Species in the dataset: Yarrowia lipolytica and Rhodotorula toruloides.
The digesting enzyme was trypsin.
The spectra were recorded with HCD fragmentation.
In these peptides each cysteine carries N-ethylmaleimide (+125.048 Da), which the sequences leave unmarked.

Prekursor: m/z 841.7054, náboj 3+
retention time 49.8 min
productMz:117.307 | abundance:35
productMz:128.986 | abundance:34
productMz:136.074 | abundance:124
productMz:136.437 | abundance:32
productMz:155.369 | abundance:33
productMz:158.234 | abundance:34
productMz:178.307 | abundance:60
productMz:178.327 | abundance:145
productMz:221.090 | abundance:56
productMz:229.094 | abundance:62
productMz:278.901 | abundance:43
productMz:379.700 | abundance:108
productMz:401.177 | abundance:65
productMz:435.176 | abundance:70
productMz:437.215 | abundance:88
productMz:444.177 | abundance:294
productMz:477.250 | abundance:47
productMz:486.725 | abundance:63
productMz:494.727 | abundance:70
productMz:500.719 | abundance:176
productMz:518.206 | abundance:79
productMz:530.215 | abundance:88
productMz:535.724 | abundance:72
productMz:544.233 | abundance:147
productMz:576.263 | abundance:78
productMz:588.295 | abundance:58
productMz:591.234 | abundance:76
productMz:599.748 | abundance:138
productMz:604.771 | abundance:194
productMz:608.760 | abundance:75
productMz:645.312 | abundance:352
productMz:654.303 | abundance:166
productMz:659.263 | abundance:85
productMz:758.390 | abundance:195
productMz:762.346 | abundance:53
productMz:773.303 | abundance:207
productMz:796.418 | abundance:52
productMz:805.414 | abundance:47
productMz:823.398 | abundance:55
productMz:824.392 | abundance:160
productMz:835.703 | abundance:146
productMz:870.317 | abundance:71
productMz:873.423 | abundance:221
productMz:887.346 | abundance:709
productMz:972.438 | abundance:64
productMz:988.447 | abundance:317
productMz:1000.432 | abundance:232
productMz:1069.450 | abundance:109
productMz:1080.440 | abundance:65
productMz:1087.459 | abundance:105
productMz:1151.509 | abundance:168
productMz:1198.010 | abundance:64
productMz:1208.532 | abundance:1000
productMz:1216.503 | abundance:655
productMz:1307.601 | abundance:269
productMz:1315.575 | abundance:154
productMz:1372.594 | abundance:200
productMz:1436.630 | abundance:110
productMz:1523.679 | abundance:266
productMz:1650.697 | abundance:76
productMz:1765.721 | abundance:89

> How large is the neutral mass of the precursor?
First m/z − 1.00728, then × 3: 2522.094 Da.

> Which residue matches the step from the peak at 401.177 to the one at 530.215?
Subtraction gives 129.038, which matches the residue mass of glutamate (E) (129.043).

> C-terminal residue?
Lysine, i.e. K.

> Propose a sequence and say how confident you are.
REDEENNLSEVGYDDIGGCRK
Probability: 0.99

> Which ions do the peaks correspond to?
  136.074 Imm-Y
  221.090 int GY
  229.094 int NN
  379.700 y6++
  401.177 b3+
  435.176 b7-H2O++
  437.215 y7++
  444.177 b7++
  494.727 y8++
  500.719 b8++
  530.215 b4+
  535.724 b9-NH3++
  544.233 b9++
  576.263 y9++
  588.295 y4+
  599.748 b10-H2O++
  604.771 y10++
  608.760 b10++
  645.312 y5+
  654.303 y11++
  659.263 b5+
  758.390 y6+
  762.346 y13++
  773.303 b6+
  835.703 precursor-H2O+++
  870.317 b7-NH3+
  873.423 y7+
  887.346 b7+
  972.438 a8+
  988.447 y8+
  1000.432 b8+
  1069.450 b9-H2O+
  1087.459 b9+
  1151.509 y9+
  1208.532 y10+
  1216.503 b10+
  1307.601 y11+
  1315.575 b11+
  1372.594 b12+
  1436.630 y12+
  1523.679 y13+
  1650.697 b14+
  1765.721 b15+

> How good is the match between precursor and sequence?
Calculation gives m/z 841.7066, hence an error of -1.4 ppm.

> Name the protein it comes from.
RHTO0S01e14246g1_1 (RHTO0S_01e14246g, A0A061AEV6, Rhodotorula toruloides), residues 193 to 213 (other genes whose proteins hold it: 2).

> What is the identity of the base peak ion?
m/z 1208.532 = y10+; the last 10 residues (GYDDIGGCRK), charge 1+.

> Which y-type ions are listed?
y4, y5, y6, y7, y8, y9, y10, y11, y12 and y13.